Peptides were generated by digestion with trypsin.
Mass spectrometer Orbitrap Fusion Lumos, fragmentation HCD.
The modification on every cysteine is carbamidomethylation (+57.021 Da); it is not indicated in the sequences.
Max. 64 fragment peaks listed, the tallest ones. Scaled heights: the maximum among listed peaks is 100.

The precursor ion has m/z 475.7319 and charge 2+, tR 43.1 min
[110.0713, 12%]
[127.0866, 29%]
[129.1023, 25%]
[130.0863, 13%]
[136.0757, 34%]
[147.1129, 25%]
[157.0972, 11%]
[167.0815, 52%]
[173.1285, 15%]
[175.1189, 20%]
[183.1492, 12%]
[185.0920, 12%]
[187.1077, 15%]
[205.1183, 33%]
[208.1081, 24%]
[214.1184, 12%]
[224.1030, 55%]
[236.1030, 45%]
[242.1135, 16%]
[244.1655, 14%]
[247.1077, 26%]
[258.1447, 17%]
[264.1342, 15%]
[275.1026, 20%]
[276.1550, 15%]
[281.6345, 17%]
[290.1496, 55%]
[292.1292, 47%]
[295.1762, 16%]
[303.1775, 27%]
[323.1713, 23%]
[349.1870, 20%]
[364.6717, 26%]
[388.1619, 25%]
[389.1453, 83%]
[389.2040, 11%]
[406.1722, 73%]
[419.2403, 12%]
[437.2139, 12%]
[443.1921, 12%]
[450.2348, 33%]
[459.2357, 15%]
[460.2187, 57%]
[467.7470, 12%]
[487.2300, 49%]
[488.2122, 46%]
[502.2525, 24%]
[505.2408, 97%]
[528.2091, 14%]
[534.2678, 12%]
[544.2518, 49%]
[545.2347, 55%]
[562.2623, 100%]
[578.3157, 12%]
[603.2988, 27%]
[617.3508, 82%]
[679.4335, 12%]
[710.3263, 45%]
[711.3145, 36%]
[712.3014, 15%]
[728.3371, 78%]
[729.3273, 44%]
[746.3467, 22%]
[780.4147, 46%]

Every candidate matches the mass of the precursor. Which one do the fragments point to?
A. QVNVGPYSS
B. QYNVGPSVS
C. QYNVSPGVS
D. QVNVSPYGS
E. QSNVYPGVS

QYNVGPSVS, candidate B.

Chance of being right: 0.99
Annotation:
- b5, 562.2623
- b4, 505.2408
- b3-NH3, 389.1453
- b7-H2O, 728.3371
- b3, 406.1722
- b5-NH3, 545.2347
- int(GPS-H2O), 224.1030
- int(PS-H2O), 167.0815
- b4-H2O, 487.2300
- b5-H2O, 544.2518
- b2, 292.1292
- b4-NH3, 488.2122
- b7-NH3, 729.3273
- Y immonium, 136.0757
- y2, 205.1183
- b3-H2O, 388.1619
- int(VG-CO), 129.1023
- b7, 746.3467
- b2-NH3, 275.1026
- int(GPS), 242.1135
- y2-H2O, 187.1077
- a2, 264.1342
- a5, 534.2678
- int(NV), 214.1184
- int(PS), 185.0920
- y4, 389.2040
- int(VG), 157.0972